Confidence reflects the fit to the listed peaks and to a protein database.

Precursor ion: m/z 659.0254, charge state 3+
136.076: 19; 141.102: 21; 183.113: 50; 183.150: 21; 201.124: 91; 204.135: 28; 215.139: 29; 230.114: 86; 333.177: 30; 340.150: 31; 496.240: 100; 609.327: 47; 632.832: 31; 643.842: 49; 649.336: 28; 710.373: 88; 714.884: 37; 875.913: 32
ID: EVELLKPIEDVTIYEK(cam), unlikely, 25% or EVELLKPIEDVTIYE(cam)K, unlikely, 15%
Neutral mass: 1974.054 Da
Fragment annotation (best match): 136.076 [immonium Y]; 201.124 [a(2)]; 204.135 [y(1)]; 215.139 [int(TI)]; 333.177 [y(2)]; 340.150 [b(3)-H2O]; 496.240 [y(3)]; 609.327 [y(4)]; 710.373 [y(5)]

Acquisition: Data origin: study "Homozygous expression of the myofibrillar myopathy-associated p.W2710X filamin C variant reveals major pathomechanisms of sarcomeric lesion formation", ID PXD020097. Source species: Mus musculus. Sample details: material: soleus muscle fiber sarcoplasm, laser-microdissected; extract: tryptic digest. Enzyme used for proteolysis: trypsin. MS instrument: Q Exactive.